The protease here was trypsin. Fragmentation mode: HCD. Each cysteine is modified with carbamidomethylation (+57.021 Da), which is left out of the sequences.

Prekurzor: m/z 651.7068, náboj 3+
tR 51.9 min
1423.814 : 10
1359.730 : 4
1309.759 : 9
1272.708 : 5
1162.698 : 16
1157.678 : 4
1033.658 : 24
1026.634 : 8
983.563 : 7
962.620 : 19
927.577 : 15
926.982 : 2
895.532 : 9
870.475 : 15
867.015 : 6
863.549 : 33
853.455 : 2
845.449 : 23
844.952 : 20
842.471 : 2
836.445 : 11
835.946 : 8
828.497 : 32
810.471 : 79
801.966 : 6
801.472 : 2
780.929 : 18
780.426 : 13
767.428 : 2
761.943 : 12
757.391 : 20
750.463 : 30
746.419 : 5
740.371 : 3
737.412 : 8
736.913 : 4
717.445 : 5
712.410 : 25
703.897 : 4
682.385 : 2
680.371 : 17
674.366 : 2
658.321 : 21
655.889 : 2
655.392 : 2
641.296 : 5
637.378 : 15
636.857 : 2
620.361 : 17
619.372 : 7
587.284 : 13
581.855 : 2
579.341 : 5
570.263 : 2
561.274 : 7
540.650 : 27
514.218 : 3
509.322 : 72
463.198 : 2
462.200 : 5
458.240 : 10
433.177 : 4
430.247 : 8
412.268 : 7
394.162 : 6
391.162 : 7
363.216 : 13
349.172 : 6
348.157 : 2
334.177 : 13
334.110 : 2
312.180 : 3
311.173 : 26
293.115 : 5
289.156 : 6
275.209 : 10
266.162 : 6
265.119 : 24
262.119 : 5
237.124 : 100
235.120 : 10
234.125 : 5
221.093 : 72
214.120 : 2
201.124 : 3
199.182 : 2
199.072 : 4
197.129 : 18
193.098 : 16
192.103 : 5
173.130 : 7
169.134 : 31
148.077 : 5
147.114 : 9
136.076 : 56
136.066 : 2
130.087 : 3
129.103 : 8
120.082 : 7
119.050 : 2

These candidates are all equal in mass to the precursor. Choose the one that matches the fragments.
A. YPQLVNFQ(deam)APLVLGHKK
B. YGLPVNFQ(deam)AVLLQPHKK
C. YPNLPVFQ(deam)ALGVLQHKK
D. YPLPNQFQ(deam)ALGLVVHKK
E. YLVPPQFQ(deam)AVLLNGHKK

B
Matched b and y fragment ions: 5 for A, 21 for B, 4 for C, 4 for D and 5 for E.

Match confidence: confident, 99%
Peak labels:
ion	m/z
y14++	810.471
y4+	509.322
b2+	221.093
imm(Y)	136.076
y7+	863.549
int PV-CO	169.134
y6+	750.463
y14+++	540.650
int PVN	311.173
y12++	712.410
y9+	1033.658
int PVNFQ(deam)A	658.321
y8+	962.620
int PV	197.129
a2+	193.098
y10+	1162.698
y5+	637.378
int PHK	363.216
int PVNFQ(deam)	587.284
b3+	334.177
y13++	761.943
y2+	275.209
int PVNF	458.240
y12+	1423.814
int PH	235.120
y1+	147.114
y11+	1309.759
y16++	895.532
y1-H2O+	129.103
y3+	412.268
int NFQ(deam)	391.162
imm(F)	120.082
y15++	867.015
int HK	266.162
int NF	262.119
int NFQ(deam)A	462.200
int NF-CO	234.125
y12-NH3++	703.897
y1-NH3+	130.087
y10++	581.855
y11++ 13C	655.889
int VN	214.120
y11++	655.392
int FQ(deam)A	348.157